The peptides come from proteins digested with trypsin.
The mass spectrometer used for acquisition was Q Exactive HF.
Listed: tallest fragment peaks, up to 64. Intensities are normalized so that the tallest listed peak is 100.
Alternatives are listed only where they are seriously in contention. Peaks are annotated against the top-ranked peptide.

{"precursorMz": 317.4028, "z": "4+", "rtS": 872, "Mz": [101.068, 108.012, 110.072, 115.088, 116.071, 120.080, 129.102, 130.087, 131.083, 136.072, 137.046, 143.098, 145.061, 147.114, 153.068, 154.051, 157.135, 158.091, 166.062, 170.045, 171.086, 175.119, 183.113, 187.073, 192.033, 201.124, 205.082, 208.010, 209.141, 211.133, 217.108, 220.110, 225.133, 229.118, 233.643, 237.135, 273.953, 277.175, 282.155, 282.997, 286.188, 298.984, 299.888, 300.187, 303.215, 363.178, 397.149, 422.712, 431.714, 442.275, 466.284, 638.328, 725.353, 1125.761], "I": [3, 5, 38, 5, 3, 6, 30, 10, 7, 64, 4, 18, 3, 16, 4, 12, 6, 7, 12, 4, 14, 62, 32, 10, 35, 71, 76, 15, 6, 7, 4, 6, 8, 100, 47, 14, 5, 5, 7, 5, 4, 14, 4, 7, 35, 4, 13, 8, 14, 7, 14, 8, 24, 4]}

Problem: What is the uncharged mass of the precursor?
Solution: The calculation (m/z − 1.00728) × 4 returns 1265.582 Da.

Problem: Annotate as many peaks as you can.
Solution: 110.072 H immonium, 131.083 a2, 158.091 y1-17, 175.119 y1, 225.133 y3-17^2+, 233.643 y3^2+, 282.155 y4-18^2+, 286.188 y2-17, 303.215 y2, 397.149 int(HSGD), 422.712 y7-18^2+, 431.714 y7^2+, 466.284 y3, 638.328 y5, 725.353 y6

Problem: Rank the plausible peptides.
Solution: ASM(+15.99)VHSGDYKR
Estimated probability: 0.99

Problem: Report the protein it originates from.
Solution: Large ribosomal subunit protein bL35 (rpmI, P66278), residues 47 to 57.

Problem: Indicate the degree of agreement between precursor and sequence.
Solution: Computed m/z 317.4028, giving -0.1 ppm error.